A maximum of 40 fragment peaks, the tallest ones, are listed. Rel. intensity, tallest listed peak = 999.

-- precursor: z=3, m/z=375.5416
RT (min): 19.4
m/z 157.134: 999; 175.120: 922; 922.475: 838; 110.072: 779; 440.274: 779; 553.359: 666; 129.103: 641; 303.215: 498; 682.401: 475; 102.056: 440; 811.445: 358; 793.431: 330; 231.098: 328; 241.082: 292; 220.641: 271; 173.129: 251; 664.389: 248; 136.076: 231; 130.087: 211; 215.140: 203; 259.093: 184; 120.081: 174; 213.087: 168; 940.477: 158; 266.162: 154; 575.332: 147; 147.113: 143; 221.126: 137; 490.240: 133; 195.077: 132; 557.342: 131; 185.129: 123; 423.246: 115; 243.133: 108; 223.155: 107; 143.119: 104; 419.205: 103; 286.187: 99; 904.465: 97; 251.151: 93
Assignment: ALEEELHKR (very high, 99%)
PTMs: none; Precursor mass error: +3.9 ppm; Bond coverage: 7 of 8
Marked peaks:
| m/z | ion |
|---|---|
| 102.056 | imm(E) |
| 110.072 | imm(H) |
| 157.134 | a2 |
| 175.120 | y1 |
| 185.129 | b2 |
| 215.140 | int. LE-CO |
| 220.641 | y3++ |
| 223.155 | int. LH-CO |
| 231.098 | int. EE-CO |
| 241.082 | int. EE-H2O |
| 243.133 | int. LE |
| 251.151 | int. LH |
| 259.093 | int. EE |
| 266.162 | int. HK |
| 286.187 | y2-NH3 |
| 303.215 | y2 |
| 423.246 | y3-NH3 |
| 440.274 | y3 |
| 553.359 | y4 |
| 664.389 | y5-H2O |
| 682.401 | y5 |
| 793.431 | y6-H2O |
| 811.445 | y6 |
| 922.475 | y7-H2O |

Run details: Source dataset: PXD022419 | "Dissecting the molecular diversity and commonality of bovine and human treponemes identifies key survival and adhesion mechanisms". Proteolysis was carried out with trypsin. Recorded on Q Exactive.